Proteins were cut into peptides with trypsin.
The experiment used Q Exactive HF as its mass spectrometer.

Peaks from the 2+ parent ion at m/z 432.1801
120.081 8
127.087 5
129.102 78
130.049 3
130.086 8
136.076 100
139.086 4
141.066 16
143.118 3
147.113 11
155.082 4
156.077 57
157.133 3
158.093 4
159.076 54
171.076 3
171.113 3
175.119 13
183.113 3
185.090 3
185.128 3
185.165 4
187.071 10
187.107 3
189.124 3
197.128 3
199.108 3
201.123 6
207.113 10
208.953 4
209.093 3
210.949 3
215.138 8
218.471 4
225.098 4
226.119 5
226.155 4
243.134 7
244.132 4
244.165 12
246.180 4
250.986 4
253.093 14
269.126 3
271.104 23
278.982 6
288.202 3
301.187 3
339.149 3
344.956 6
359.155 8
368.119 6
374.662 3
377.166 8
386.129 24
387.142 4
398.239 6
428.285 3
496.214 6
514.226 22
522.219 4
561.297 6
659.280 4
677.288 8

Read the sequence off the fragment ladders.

Converting the precursor at m/z 432.1801 (2+) to neutral mass gives 862.346 Da.

y-ion ladder, read starting at the C-terminus, from H2O plus a proton (19.018):
y1 156.077: +137.059 = H
y2 271.104: +115.027 = D
y3 386.129: +115.025 = D
y4 514.226: +128.097 = K
y5 677.288: +163.062 = Y
End of the y ladder to MH+: 186.06 = perhaps W, or A + D, or E + G (order unknown)

Sequence with mass gaps: [186.06]YKDDH.

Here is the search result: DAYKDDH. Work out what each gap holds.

186.06 Da is DA, whose residues add up to 186.064.
Its calculated mass is 862.346 Da, and the precursor gives 862.346.

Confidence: very high
Peak assignments: y1 +H 156.077 | y2 +D 271.104 | y3 +D 386.129 | y4 +K 514.226 | y5 +Y 677.288 | y5++ 339.149 | y6++ +A 374.662 | b2 +DA 187.071 | y2-H2O 253.093 | y3-H2O 368.119 | y4-H2O 496.214 | y5-H2O 659.280 | a2 159.076 | int(KDD) 359.155 | int(YKDD) 522.219 | imm Y 136.076